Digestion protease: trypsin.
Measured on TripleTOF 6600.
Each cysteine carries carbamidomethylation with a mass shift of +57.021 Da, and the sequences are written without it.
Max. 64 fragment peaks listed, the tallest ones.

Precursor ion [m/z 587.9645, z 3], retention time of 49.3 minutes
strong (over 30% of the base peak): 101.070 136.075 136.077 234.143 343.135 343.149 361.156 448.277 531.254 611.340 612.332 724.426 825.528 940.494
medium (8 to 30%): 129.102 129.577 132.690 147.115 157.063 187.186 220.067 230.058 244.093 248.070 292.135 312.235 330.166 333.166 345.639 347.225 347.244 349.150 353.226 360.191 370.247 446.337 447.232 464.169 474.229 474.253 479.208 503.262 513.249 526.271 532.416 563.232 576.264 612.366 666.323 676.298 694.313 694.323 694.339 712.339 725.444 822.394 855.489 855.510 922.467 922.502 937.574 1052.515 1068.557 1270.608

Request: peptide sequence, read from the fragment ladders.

The precursor ion at m/z 587.9645 carries charge 3+, so its neutral mass is 1760.872 Da.

Series: y; read from: C-terminus; start: water plus a proton (19.018):
y1 147.115: +128.097 = K
y2 234.143: +87.028 = S
y3 347.225: +113.082 = L/I
y4 448.277: +101.052 = T
y5 611.340: +163.063 = Y
y6 724.426: +113.086 = L/I
y8 940.494: +216.068 = a gap, perhaps D + T, or E + S
y9 1068.557: +128.063 = Q
From the last y ion to the whole peptide (MH+): 693.32 = an open gap

From the N-terminus, the b series, with one proton (1.007) as its origin:
b2 248.070: +247.063 = a gap, perhaps C(+57.02) + S
b3 361.156: +113.086 = L/I
b4 474.229: +113.073 = L/I
b5 531.254: +57.025 = G
b6 694.323: +163.069 = Y
b7 822.394: +128.071 = Q

Combined: (247.063 Da)LLGYQ(216.068 Da)LYTLSK. These steps give only the mass of each gap. L stands for leucine or isoleucine, which have the same mass.

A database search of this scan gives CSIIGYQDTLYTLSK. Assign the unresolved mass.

C[Carbamidomethyl]S weighs 247.063, for the gap of 247.063.
DT weighs 216.075, for the gap of 216.068.
The whole peptide comes to 1760.865 Da, against 1760.872 measured.

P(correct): 99%
Assigned peaks:
611.340 y5
136.075 immonium Y
448.277 y4
724.426 y6
940.494 y8
361.156 b3
101.070 immonium Q
531.254 b5
343.149 b3-H2O
234.143 y2
474.229 b4
248.070 b2
694.323 b6
230.058 b2-H2O
244.093 internal QD
292.135 internal YQ
147.115 y1
333.166 a3
347.225 y3
503.262 a5
822.394 b7
129.102 y1-H2O
330.166 internal DTL
349.150 internal GYQ
513.249 b5-H2O
526.271 y9-NH3++
666.323 a6
676.298 b6-H2O
922.502 y8-H2O
1068.557 y9
1270.608 y11-H2O